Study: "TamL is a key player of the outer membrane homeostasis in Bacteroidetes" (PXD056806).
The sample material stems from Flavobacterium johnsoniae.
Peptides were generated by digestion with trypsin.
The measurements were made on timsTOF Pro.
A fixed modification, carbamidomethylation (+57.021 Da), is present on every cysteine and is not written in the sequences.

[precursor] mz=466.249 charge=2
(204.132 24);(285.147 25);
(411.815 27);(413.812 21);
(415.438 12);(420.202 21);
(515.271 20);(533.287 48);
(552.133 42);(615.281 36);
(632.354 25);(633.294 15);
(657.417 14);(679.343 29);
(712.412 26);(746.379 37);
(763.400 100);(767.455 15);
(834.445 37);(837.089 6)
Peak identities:
| m/z | ion |
|---|---|
| 204.132 | y2 |
| 420.202 | y4 |
| 533.287 | y5 |
| 632.354 | y6 |
| 763.400 | y7 |
| 834.445 | y8 |
| 515.271 | y5-18 |
| 746.379 | y7-17 |
Peptide call: PAMVITDGK
Match confidence: 99%
Mods: none | Formula: C40H70N10O13S | Share of listed intensity explained: 54% | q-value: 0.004 | Protein match: TonB-linked outer membrane protein, SusC/RagA family (SAMN05444388_103166, A0A1M5KPX7) | Position in protein: 505-513 | Protein's organism: Flavobacterium johnsoniae | Neutral mass: 930.483 Da | Stretches of unproven order: T6-D7, G8-K9